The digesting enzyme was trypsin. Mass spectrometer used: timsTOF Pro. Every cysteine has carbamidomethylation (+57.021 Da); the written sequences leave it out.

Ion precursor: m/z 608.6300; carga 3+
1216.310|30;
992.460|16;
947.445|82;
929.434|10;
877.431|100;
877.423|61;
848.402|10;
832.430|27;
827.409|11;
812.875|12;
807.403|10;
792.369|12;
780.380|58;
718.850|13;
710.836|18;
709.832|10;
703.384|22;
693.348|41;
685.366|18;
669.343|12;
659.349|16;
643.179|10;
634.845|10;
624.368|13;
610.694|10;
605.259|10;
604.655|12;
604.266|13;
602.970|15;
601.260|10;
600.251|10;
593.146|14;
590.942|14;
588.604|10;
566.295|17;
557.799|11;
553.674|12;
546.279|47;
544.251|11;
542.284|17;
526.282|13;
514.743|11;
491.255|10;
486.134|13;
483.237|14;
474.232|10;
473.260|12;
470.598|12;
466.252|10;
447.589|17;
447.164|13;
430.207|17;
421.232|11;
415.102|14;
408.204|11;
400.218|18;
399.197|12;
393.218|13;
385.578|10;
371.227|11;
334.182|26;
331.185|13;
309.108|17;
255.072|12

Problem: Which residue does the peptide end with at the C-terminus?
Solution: The residue is arginine (R).

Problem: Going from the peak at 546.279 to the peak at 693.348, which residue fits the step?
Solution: Measured gap 147.069 versus residue mass 147.068: a match to phenylalanine (F).

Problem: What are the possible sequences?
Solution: KCVLTTEDPSFFSHR [almost certain]

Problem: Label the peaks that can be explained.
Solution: y4 (546.279), y5 (693.348), y6 (780.380), y7 (877.431), y8 (992.460), y12^2 (718.850), y14^2 (848.402), b6 (703.384), b7 (832.430), b8 (947.445), b8^2 (474.232), y12-18^2 (709.832), b6-18 (685.366), b7-17^2 (408.204), b8-18 (929.434)

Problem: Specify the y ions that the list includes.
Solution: y4, y5, y6, y7, y8, y12 and y14.